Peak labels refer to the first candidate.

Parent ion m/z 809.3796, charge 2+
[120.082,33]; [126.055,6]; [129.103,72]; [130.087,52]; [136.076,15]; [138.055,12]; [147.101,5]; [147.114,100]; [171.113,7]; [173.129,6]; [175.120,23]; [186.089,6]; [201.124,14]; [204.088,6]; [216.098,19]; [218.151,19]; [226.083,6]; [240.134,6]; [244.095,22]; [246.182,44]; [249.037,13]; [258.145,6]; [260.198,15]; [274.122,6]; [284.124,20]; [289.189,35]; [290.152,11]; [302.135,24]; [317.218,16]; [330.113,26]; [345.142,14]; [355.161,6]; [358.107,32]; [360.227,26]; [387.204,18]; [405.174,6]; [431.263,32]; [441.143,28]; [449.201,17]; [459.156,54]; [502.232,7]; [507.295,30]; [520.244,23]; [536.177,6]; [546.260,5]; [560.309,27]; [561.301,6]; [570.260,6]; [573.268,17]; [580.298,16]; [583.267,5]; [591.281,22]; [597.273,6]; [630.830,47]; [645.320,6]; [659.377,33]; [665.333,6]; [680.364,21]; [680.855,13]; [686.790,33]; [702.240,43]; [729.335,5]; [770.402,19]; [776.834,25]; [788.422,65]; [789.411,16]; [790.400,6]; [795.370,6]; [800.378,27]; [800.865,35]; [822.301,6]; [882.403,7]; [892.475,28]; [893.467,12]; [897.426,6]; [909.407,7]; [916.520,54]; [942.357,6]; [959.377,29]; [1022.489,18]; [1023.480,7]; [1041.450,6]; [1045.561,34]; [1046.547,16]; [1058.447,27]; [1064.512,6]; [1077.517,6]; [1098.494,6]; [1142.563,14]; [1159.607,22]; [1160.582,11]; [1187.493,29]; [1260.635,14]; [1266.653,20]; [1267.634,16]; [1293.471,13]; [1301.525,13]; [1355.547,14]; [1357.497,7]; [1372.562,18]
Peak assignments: 147.114 y1; 246.182 y2; 317.218 y3; 431.263 y4; 560.309 y5; 659.377 y6; 788.422 y7; 916.520 y8; 1045.561 y9; 1159.607 y10; 580.298 y10++; 1260.635 y11; 630.830 y11++; 680.364 y12++; 358.107 b3; 459.156 b4; 702.240 b6; 959.377 b8; 1058.447 b9; 1187.493 b10; 1301.525 b11; 1372.562 b12; 686.790 b12++; 129.103 y1-H2O; 130.087 y1-NH3; 770.402 y7-H2O; 1142.563 y10-NH3; 441.143 b4-H2O; 942.357 b8-NH3; 1355.547 b12-NH3; 330.113 a3; 800.378 prec-H2O++; 800.865 prec-NH3++; 171.113 internal AV; 173.129 internal VT-CO; 186.089 internal NA; 201.124 internal VT; 216.098 internal TN; 226.083 internal NE-H2O; 240.134 internal EK-H2O; 244.095 internal NE; 258.145 internal EK; 345.142 internal TNE
Sequence: C(+39.99)DVTNEKEVENAVK
Reliability: favoured, 75%

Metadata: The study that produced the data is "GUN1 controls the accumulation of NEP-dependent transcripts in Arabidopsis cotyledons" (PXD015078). In terms of species, the sample is from Arabidopsis thaliana. Sample conditions: strain: Col-0; genotype: wild type; material: seedlings (cotyledons); treatment: lincomycin; time: 6 days after sowing; extract: soluble protein fraction. Digested with trypsin. Data were collected on Q Exactive.